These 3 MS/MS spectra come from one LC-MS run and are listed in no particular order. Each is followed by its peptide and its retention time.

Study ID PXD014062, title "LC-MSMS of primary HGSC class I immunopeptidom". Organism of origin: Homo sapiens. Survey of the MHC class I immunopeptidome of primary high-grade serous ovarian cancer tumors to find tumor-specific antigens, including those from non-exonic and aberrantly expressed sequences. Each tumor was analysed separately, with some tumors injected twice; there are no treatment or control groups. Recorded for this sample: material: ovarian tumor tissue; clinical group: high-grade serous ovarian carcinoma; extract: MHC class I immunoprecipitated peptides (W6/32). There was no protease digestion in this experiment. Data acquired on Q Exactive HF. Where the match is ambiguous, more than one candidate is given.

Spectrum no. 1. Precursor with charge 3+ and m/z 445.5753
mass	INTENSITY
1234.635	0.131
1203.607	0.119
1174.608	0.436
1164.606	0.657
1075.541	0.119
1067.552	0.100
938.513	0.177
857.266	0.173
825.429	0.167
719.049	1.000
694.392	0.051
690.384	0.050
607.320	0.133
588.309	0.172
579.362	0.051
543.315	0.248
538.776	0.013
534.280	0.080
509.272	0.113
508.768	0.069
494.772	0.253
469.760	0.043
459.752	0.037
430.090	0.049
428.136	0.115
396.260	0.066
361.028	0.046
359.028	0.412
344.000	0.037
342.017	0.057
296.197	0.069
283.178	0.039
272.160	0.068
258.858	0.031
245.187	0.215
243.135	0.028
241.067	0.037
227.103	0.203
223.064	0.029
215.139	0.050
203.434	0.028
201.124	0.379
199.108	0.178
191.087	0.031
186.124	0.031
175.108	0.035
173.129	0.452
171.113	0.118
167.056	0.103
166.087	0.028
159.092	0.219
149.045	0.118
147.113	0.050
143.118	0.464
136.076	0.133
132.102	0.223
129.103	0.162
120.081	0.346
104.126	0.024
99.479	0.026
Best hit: AVPEIMDRIYK
Confidence: very high
Ion assignments: 129.103 [y1-H2O] | 136.076 [immonium Y] | 143.118 [a2] | 147.113 [y1] | 171.113 [b2] | 469.760 [y7++] | 534.280 [y8++] | 579.362 [y4] | 694.392 [y5] | 825.429 [y6] | 938.513 [y7] | 1067.552 [y8] | 1164.606 [y9]
Recorded at 72.5 min

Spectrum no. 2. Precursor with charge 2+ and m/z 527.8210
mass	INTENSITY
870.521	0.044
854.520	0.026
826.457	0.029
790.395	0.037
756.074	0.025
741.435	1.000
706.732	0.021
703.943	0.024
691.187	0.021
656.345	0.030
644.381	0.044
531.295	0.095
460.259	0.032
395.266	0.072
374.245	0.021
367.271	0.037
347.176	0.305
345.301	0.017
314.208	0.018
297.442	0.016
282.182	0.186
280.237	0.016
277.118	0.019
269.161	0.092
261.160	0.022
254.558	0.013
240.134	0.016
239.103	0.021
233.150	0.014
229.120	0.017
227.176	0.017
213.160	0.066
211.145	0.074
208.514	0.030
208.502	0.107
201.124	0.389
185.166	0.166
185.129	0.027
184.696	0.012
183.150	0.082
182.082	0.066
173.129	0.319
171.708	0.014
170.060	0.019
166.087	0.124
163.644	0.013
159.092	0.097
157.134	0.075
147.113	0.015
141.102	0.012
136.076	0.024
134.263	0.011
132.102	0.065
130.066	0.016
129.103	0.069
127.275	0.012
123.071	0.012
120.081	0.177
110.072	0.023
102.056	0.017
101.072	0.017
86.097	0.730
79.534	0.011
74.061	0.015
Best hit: SIIPLALPCK
Confidence: very high
Ion assignments: 86.097 [immonium L/I] | 129.103 [y1-H2O] | 147.113 [y1] | 157.134 [internal-LA-CO] | 173.129 [a2] | 183.150 [internal-IP-CO] | 185.129 [internal-LA] | 201.124 [b2] | 211.145 [internal-IP] | 227.176 [internal-II] | 282.182 [internal-PLA] | 314.208 [b3] | 347.176 [y3] | 395.266 [internal-IPLA] | 460.259 [y4] | 531.295 [y5] | 644.381 [y6] | 741.435 [y7] | 854.520 [y8]
Recorded at 93.0 min

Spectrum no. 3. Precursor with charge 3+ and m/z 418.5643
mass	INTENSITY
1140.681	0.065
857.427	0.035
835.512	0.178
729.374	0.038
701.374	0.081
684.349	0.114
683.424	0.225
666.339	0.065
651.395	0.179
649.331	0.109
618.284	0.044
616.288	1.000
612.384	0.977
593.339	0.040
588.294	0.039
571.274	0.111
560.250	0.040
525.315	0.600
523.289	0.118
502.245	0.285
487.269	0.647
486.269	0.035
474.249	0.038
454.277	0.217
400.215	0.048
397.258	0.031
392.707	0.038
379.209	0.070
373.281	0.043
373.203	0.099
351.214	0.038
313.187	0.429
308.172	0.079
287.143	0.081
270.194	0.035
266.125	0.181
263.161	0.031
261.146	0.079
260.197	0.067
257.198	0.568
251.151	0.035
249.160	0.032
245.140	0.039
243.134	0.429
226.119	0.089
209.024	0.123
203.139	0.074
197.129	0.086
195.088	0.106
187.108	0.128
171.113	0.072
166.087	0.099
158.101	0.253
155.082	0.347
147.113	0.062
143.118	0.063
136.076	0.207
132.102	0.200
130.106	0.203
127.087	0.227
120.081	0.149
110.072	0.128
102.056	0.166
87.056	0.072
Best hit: RLCENIAGHLK
Confidence: very high
Ion assignments: 87.056 [immonium N] | 102.056 [immonium E] | 110.072 [immonium H] | 127.087 [b2-NH3++] | 147.113 [y1] | 260.197 [y2] | 263.161 [y5++] | 266.125 [internal-AGH] | 270.194 [b2] | 308.172 [internal-GHL] | 373.203 [b3] | 379.209 [internal-IAGH] | 397.258 [y3] | 454.277 [y4] | 474.249 [a4] | 502.245 [b4] | 525.315 [y5] | 588.294 [a5] | 616.288 [b5] | 701.374 [a6] | 729.374 [b6] | 857.427 [b8]
Recorded at 44.8 min